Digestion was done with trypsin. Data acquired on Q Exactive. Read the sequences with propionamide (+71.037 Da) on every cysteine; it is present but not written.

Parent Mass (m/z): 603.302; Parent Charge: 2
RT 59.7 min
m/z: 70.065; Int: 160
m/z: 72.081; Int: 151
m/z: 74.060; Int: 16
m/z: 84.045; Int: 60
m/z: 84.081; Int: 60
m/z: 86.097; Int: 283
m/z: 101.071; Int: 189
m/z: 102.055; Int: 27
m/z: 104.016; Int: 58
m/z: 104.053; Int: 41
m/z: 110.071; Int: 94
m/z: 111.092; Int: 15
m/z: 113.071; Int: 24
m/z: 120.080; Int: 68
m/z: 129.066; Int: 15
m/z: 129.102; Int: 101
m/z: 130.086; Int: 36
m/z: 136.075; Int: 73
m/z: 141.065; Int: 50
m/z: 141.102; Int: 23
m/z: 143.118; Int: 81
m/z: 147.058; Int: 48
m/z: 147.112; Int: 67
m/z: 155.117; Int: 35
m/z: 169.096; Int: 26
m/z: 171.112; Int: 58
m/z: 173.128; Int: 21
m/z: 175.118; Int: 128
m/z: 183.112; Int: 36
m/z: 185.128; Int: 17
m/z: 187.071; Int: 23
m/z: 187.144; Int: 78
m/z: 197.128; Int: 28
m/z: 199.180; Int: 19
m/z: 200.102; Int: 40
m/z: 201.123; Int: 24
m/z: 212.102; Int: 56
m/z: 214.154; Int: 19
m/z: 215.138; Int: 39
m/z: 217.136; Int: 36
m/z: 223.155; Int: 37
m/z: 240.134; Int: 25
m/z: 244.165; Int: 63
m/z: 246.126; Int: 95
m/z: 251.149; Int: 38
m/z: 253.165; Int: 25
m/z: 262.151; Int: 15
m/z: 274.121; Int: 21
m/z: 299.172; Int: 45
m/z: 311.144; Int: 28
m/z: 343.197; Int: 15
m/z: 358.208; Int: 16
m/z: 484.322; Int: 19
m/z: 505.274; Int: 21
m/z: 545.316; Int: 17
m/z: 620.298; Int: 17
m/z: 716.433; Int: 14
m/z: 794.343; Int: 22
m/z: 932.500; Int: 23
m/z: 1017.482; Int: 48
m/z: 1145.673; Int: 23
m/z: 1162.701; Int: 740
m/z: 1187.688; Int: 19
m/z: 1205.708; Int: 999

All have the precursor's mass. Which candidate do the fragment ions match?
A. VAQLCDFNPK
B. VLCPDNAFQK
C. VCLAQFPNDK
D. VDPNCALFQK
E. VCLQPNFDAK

A

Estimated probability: 99%
Matched peaks: 86.097 Imm-L/I | 101.071 Imm-Q | 70.065 Imm-P | 72.081 Imm-V | 129.102 y1-H2O | 143.118 a2 | 120.080 Imm-F | 147.112 y1 | 244.165 y2 | 84.045 Imm-Q-NH3 | 84.081 Imm-K-NH3 | 171.112 b2 | 1017.482 y8-H2O | 299.172 b3 | 130.086 y1-NH3 | 794.343 y6 | 505.274 y4 | 620.298 y5 | 358.208 y3